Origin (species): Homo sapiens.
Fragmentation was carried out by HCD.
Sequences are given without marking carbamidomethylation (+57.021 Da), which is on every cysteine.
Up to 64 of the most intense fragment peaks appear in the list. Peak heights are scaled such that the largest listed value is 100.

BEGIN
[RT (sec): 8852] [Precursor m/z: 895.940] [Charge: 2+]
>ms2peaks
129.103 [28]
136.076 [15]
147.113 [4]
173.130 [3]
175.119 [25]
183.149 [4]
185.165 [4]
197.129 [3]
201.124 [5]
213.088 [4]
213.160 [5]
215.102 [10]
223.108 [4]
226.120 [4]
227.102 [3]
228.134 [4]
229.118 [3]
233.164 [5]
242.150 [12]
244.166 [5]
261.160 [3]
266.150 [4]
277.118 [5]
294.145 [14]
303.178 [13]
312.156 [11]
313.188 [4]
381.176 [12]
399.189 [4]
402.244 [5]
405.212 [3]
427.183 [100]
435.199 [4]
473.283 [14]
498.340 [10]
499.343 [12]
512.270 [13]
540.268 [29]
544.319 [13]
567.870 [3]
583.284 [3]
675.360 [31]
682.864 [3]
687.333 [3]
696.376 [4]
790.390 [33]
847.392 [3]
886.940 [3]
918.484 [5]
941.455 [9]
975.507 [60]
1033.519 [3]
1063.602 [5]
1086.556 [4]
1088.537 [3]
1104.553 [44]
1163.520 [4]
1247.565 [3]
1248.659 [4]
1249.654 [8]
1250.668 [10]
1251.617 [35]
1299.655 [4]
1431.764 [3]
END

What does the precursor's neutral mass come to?
1789.865 Da, calculated as (m/z − 1.00728) × 2.

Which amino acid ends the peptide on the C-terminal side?
Arginine, R.

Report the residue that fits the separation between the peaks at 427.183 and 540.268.
Between the peaks lies a gap of 113.085, matching leucine or isoleucine (L/I), for which the residue mass is 113.084.

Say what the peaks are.
- y1, 175.119
- y2, 303.178
- y3, 402.244
- y4, 473.283
- y5, 544.319
- y6, 675.360
- y7, 790.390
- y8, 918.484
- y9, 975.507
- y10, 1104.553
- y11, 1251.617
- y12++, 682.864
- b2, 213.088
- b3, 312.156
- b4, 427.183
- b5, 540.268
- b6, 687.333
- b11, 1247.565
- b3-H2O, 294.145
- a4, 399.189
- a5, 512.270
- prec-H2O++, 886.940
- internal TV-CO, 173.130
- internal TV, 201.124
- internal VD, 215.102
- internal VQ, 228.134
- internal DL, 229.118
- internal LF-CO, 233.164
- internal AAV, 242.150
- internal LF, 261.160
- internal FE, 277.118

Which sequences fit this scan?
[Gln->pyro-Glu]-QTVDLFEGKDMAAVQR (0.99)

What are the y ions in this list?
y1, y2, y3, y4, y5, y6, y7, y8, y9, y10, y11 and y12.